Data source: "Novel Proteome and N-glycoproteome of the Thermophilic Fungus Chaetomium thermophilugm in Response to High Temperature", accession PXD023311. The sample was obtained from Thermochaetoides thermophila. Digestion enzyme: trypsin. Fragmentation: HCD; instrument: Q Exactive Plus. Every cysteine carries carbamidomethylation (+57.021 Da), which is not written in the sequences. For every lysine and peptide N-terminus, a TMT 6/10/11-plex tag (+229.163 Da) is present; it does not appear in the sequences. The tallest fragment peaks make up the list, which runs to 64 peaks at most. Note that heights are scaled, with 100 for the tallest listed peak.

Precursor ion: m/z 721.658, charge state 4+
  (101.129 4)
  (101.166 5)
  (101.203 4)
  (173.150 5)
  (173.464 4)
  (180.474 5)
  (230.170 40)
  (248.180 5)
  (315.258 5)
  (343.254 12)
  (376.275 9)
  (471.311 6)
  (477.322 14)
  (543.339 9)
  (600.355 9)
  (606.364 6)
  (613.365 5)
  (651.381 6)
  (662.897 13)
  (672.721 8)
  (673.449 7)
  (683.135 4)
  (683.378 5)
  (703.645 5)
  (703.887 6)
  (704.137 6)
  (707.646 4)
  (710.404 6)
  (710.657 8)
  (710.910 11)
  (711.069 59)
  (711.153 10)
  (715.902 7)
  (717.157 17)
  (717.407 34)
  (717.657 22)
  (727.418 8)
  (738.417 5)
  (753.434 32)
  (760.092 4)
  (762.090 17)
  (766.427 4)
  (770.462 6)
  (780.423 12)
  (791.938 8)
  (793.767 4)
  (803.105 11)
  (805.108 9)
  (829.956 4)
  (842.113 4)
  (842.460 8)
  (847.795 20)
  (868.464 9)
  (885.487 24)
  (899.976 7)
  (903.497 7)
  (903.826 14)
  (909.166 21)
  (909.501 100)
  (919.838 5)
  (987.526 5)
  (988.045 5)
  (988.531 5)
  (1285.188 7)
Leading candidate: LQEAGKSEEEVKDFETK
Certainty: 99%
Modifications: only the fixed ones; Molecular formula: C116[13C]16H215N25[15N]4O41; Calculated monoisotopic mass: 2882.6048 Da; Backbone bonds with an ion: 14 of 16; Taxon: Chaetomium thermophilum
Peak assignments: 376.275 -> y1 | 477.322 -> y2 | 606.364 -> y3 | 753.434 -> y4 | 868.464 -> y5 | 613.365 -> y6(2+) | 662.897 -> y7(2+) | 727.418 -> y8(2+) | 791.938 -> y9(2+) | 899.976 -> y11(2+) | 738.417 -> y13(3+) | 762.090 -> y14(3+) | 805.108 -> y15(3+) | 847.795 -> y16(3+) | 343.254 -> b1 | 471.311 -> b2 | 600.355 -> b3 | 543.339 -> b6(2+) | 651.381 -> b8(2+) | 715.902 -> b9(2+) | 780.423 -> b10(2+) | 829.956 -> b11(2+) | 672.721 -> b12(3+) | 711.069 -> b13(3+) | 760.092 -> b14(3+) | 803.105 -> b15(3+) | 710.404 -> b5-18 | 315.258 -> a1 | 717.157 -> precursor-18(4+) | 717.407 -> precursor-17(4+) | 230.170 -> intact tag | 717.657 -> precursor-17(4+) M+1